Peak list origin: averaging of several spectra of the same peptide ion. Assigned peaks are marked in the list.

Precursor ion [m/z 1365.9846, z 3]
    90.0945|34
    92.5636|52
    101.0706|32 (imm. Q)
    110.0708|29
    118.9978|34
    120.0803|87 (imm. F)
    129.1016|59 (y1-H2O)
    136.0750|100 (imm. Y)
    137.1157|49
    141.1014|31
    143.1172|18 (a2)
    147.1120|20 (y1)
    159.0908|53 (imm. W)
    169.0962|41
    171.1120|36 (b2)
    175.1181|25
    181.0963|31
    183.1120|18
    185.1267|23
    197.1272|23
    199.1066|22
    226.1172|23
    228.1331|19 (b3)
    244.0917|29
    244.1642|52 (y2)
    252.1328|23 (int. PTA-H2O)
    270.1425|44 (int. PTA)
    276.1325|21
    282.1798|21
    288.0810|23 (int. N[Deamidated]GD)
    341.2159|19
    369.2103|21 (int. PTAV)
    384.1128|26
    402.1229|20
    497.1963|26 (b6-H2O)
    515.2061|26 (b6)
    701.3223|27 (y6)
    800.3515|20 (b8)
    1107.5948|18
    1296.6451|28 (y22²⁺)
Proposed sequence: LGGN[Deamidated]GDVWLNANEYPTAVEFQLTQQTLN[Deamidated]RYPECQPK
Match confidence: 45%
Competing matches: LGGN[Deamidated]GDVWLN[Deamidated]ANEYPTAVEFQLTQQTLNRYPECQPK (5%); LGGN[Deamidated]GDVWLNAN[Deamidated]EYPTAVEFQLTQQTLNRYPECQPK (5%)
The peaks do not settle the modification site.

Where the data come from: This one is from Escherichia coli. Fragmentation by HCD.